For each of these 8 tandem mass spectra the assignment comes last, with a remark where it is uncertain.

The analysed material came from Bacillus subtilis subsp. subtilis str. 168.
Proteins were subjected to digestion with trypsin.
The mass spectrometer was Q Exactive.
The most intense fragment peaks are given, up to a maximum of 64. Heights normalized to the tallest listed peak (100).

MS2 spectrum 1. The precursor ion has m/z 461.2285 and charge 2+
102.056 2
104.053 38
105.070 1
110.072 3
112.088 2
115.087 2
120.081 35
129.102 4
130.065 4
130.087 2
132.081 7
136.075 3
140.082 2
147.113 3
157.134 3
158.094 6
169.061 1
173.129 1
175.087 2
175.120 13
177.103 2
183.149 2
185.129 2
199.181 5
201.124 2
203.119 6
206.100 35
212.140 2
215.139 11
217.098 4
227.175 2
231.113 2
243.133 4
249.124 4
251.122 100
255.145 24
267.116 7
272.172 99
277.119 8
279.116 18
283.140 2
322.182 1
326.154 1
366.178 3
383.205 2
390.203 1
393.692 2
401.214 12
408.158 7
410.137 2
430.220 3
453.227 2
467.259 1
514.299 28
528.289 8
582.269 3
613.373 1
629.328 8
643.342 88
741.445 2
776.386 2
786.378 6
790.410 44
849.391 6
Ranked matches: no reliable match

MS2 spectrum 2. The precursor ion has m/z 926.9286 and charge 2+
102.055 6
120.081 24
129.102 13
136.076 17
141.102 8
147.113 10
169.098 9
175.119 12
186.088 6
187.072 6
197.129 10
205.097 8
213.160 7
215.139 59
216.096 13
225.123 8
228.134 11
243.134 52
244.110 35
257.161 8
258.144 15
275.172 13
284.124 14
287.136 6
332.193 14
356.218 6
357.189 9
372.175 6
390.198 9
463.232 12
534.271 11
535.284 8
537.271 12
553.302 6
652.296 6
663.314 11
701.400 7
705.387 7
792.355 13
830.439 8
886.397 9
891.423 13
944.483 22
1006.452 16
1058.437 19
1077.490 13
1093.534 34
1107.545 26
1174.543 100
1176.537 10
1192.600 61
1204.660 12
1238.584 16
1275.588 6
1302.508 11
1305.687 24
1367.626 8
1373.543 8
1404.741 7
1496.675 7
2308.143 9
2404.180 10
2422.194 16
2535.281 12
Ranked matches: not identified

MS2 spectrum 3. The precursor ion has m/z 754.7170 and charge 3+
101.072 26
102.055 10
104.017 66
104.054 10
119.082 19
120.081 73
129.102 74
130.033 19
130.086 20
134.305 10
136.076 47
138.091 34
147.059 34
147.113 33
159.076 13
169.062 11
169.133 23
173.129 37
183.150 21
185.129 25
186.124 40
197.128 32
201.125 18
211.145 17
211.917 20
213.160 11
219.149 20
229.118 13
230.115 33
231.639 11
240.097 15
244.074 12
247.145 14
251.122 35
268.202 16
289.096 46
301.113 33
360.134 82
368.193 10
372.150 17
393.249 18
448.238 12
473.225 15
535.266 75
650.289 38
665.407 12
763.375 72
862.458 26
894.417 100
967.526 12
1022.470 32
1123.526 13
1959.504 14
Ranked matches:
  C[+71.0371]NALGKPVITATQMLDSMQR[+14.0157]	very low, 35%
Ions assigned:
y3 +MQR[+14.0157]: 448.238
y4 +S: 535.266
y5 +D: 650.289
y6 +L: 763.375
y7 +M: 894.417
y8 +Q: 1022.470
y9 +T: 1123.526
b2 +C[+71.0371]N: 289.096
b3 +A: 360.134
b4 +L: 473.225
b9: 967.526
a1: 147.059
imm. Q: 101.072
imm. M: 104.054

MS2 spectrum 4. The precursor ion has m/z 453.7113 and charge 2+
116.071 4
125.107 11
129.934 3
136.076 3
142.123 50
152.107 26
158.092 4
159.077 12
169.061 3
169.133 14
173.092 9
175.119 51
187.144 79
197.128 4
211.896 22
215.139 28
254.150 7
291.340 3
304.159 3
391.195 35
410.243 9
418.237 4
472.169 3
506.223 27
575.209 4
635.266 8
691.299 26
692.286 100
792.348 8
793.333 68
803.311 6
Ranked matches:
  LTGQ[Deamidated]DSER	very high, 99%
Cleavages seen: 7 of 7
From protein: 2-oxoglutarate dehydrogenase E1 component (odhA, P23129)
Order not shown by the fragments: none
Ions assigned:
y1 +R: 175.119
y2 +E: 304.159
y3 +S: 391.195
y4 +D: 506.223
y5 +Q[Deamidated]: 635.266
y6 +G: 692.286
y7 +T: 793.333
b2 +LT: 215.139
y1-NH3: 158.092
b2-H2O: 197.128
b3-H2O: 254.150
a2: 187.144
int. TG: 159.077

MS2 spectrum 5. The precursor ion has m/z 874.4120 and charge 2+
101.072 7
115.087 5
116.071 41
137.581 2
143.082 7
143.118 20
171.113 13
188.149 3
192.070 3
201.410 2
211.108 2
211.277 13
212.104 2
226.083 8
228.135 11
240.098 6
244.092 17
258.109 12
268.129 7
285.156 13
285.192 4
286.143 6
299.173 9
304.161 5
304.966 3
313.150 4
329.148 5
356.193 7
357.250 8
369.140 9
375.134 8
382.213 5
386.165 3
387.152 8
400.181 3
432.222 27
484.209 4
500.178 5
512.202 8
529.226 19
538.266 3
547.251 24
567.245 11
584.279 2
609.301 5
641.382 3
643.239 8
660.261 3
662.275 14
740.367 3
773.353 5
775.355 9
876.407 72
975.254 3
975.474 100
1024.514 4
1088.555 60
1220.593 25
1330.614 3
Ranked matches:
  AAE[Methyl]NEMIVTLDDQER	high, 85%
Cleavages seen: 12 of 14
From protein: Phenylalanine--tRNA ligase beta subunit (pheT, P17922)
Order not shown by the fragments: E14-R15
Ions assigned:
y2 +ER: 304.161
y3 +Q: 432.222
y4 +D: 547.251
y5 +D: 662.275
y6 +L: 775.355
y7 +T: 876.407
y8 +V: 975.474
y9 +I: 1088.555
b2 +AA: 143.082
b3 +E[Methyl]: 286.143
b4 +N: 400.181
b5 +E: 529.226
b6 +M: 660.261
b7 +I: 773.353
y11-H2O: 1330.614
b3-H2O: 268.129
b5-NH3: 512.202
b6-NH3: 643.239
a2: 115.087
int. NE-H2O: 226.083
int. E[Methyl]N-H2O: 240.098
int. NE: 244.092
int. E[Methyl]N: 258.109
int. AE[Methyl]N: 329.148
int. E[Methyl]NE-H2O: 369.140
int. NEM: 375.134
int. E[Methyl]NE: 387.152
imm. Q: 101.072

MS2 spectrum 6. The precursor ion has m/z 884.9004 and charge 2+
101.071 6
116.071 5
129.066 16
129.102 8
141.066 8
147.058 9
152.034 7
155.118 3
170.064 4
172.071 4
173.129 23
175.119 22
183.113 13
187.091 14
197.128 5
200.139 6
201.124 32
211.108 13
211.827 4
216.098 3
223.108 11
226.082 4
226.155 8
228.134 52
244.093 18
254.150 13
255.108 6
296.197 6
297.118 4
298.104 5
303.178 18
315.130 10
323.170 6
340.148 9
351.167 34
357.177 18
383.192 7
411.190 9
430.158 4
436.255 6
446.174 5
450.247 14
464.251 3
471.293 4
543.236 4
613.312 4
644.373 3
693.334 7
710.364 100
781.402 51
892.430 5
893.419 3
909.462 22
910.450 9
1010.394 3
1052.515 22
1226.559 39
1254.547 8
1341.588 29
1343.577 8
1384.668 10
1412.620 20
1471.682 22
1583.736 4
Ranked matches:
  LNEADC[+71.0371]E[+14.0157]QAPYFQR	low, 40%
Ions assigned:
y1 +R: 175.119
y2 +Q: 303.178
y3 +F: 450.247
y4 +Y: 613.312
y5 +P: 710.364
y6 +A: 781.402
y7 +Q: 909.462
y8 +E[+14.0157]: 1052.515
y9 +C[+71.0371]: 1226.559
y10 +D: 1341.588
y11 +A: 1412.620
b2 +LN: 228.134
b3 +E: 357.177
b5 +AD: 543.236
y5-NH3: 693.334
y7-NH3: 892.430
b2-NH3: 211.108
b3-NH3: 340.148
b4-NH3: 411.190
a2: 200.139
int. NE-CO: 216.098
int. NE-H2O: 226.082
int. NE: 244.093
int. NEA-H2O: 297.118
int. NEA: 315.130
int. NEAD: 430.158
int. C[+71.0371]E[+14.0157]Q: 446.174
imm. Q: 101.071

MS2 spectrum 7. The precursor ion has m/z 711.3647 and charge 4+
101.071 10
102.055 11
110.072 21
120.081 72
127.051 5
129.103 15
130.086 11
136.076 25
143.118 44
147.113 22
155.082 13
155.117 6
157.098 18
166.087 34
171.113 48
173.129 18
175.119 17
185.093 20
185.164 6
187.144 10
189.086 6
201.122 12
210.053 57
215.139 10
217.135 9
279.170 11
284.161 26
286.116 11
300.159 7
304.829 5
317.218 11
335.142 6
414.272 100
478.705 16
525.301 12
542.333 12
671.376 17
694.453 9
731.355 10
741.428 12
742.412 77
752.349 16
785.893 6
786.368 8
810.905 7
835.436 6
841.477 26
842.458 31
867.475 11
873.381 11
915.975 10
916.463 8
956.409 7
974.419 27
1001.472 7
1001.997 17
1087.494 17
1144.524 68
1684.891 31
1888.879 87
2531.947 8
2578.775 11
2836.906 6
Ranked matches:
  SPFGGGVHTPELHADSLEGLVAQ[Deamidated]QPGIK	high, 85%
Cleavages seen: 9 of 27
From protein: Pyruvate dehydrogenase E1 component subunit beta (pdhB, P21882)
Order not shown by the fragments: S1-P2, F3-G19, G26-I27
Ions assigned:
y1 +K: 147.113
y3 +GI: 317.218
y4 +P: 414.272
y5 +Q: 542.333
y6 +Q[Deamidated]: 671.376
y7 +A: 742.412
y8 +V: 841.477
b2 +SP: 185.093
b19: 1888.879
b20²⁺ +L: 1001.472
y1-H2O: 129.103
y1-NH3: 130.086
y5-NH3: 525.301
b16-H2O²⁺: 786.368
a2: 157.098
int. GL-CO: 143.118
int. PG: 155.082
int. GL: 171.113
int. SL-CO: 173.129
int. SL: 201.122
int. LEG: 300.159
imm. Q: 101.071
imm. E: 102.055
imm. H: 110.072
imm. F: 120.081

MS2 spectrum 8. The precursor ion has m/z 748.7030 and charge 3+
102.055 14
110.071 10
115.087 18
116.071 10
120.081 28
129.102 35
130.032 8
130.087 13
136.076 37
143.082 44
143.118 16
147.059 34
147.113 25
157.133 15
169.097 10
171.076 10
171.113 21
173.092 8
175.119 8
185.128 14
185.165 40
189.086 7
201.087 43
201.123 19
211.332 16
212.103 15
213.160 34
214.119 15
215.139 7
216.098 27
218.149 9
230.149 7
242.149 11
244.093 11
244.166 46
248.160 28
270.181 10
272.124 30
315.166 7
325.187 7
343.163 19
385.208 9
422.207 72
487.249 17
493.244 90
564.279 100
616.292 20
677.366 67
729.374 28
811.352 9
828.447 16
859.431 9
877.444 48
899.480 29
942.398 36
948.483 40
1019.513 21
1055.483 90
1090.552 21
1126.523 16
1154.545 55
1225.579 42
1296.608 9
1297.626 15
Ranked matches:
  STE[+14.0157]INHDMLVAAAEAIAAC[+71.0371]TK	very low, 25%
  STEINHD[+14.0157]MLVAAAEAIAAC[+71.0371]TK	very low, 10%
Positional isomers that this scan does not fully resolve.
Ions assigned for the leading candidate:
y1 +K: 147.113
y2 +T: 248.160
y3 +C[+71.0371]: 422.207
y4 +A: 493.244
y5 +A: 564.279
y6 +I: 677.366
y8 +EA: 877.444
y9 +A: 948.483
y10 +A: 1019.513
y11 +A: 1090.552
b2 +ST: 189.086
b7: 811.352
b8 +M: 942.398
b9 +L: 1055.483
b10 +V: 1154.545
b11 +A: 1225.579
b12 +A: 1296.608
y1-H2O: 129.102
y1-NH3: 130.087
y2-H2O: 230.149
y2-NH3²⁺: 116.071
y8-H2O: 859.431
b2-H2O: 171.076
int. AA-CO: 115.087
int. AA: 143.082
int. VA-CO: 143.118
int. AI-CO: 157.133
int. VA: 171.113
int. AE-CO: 173.092
int. AI: 185.128
int. LV-CO: 185.165
int. AE: 201.087
int. LV: 213.160
int. AAA: 214.119
int. VAA: 242.149
int. AAE: 272.124
int. AAAE: 343.163
int. AEAI: 385.208
imm. E: 102.055
imm. H: 110.071